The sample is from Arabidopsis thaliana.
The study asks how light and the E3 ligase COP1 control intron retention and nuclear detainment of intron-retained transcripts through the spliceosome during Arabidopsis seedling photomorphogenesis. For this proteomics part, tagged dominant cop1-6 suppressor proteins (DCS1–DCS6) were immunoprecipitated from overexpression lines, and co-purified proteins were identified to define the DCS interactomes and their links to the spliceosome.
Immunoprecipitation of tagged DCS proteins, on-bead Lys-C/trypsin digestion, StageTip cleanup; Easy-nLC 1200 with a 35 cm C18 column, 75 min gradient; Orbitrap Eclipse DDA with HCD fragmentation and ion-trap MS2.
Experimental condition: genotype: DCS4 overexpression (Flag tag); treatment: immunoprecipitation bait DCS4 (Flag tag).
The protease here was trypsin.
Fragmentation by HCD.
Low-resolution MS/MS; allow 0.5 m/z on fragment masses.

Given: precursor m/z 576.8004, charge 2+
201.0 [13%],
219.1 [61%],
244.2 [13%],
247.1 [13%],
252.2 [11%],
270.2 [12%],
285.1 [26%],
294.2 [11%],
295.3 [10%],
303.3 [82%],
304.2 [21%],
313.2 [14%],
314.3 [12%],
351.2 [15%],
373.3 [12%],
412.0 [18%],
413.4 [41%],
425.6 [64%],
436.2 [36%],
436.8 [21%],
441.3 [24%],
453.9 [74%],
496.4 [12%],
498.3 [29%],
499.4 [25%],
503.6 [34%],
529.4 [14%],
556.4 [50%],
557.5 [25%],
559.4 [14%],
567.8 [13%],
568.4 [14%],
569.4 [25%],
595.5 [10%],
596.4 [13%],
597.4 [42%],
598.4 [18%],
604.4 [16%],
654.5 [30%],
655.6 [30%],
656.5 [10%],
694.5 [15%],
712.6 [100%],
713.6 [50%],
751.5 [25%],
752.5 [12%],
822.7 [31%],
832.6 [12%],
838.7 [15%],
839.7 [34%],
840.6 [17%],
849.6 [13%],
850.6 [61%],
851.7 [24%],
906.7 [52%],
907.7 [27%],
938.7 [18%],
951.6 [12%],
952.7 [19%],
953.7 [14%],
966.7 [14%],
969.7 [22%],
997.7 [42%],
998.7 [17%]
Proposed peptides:
1) FVGHGVGPVFH 99%
Modifications: none
Calculated monoisotopic mass: 1151.5876 Da
Precursor error: -1.2 ppm
Share of listed intensity explained: 58%
Cleavages seen: 10 of 10
Measured neutral mass: 1151.586 Da
Assigned peaks:
303.3: y2
413.4: a4
425.6: y8++
441.3: b4
453.9: y9++
498.3: b5
499.4: y4
503.6: y10++
556.4: y5
569.4: a6
597.4: b6
598.4: b6 isotope
654.5: b7
712.6: y7
713.6: y7 isotope
751.5: b8
752.5: b8 isotope
832.6: b9-H2O
849.6: y8
850.6: b9
851.7: b9 isotope
906.7: y9
907.7: y9 isotope
997.7: b10
998.7: b10 isotope